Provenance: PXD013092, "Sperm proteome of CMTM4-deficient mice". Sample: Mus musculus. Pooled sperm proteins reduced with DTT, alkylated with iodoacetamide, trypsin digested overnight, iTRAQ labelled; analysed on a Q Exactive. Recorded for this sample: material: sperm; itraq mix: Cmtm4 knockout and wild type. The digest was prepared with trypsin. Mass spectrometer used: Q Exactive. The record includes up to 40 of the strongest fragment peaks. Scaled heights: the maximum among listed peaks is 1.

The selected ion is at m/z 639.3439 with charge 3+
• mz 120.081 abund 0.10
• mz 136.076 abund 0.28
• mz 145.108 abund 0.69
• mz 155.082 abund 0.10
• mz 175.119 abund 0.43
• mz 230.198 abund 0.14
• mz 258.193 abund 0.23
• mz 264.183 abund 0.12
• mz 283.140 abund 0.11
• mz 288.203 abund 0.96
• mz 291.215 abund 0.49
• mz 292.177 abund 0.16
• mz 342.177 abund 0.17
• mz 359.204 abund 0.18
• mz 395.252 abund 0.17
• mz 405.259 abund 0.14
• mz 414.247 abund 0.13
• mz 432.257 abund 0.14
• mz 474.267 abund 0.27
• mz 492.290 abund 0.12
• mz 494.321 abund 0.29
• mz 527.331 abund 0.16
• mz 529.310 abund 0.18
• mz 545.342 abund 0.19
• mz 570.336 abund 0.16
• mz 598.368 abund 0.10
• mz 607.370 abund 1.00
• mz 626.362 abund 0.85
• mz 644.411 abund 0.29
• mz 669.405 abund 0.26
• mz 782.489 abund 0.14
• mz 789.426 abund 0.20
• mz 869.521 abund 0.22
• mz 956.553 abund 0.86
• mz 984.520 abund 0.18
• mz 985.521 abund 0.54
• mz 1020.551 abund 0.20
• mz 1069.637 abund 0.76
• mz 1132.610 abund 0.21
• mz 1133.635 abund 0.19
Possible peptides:
  (+144.10)-HIVLSGGSTMYPGLPSR [90%]
Formula: C82[13C]3H138N23[15N]O24S | Explained intensity: 28% | Backbone bonds with an ion: 7 of 16 | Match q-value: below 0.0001 | Source protein: Actin-related protein 2 (Actr2, P61161) | Position in protein: 300-316 | Taxon: Mus musculus | Measured neutral mass: 1915.010 Da
Peak annotations: 136.076 = immonium Y; 145.108 = cleaved tag; 175.119 = y1; 342.177 = y3-NH3; 359.204 = y3; 395.252 = b2; 494.321 = b3; 529.310 = y5; 626.362 = y6; 789.426 = y7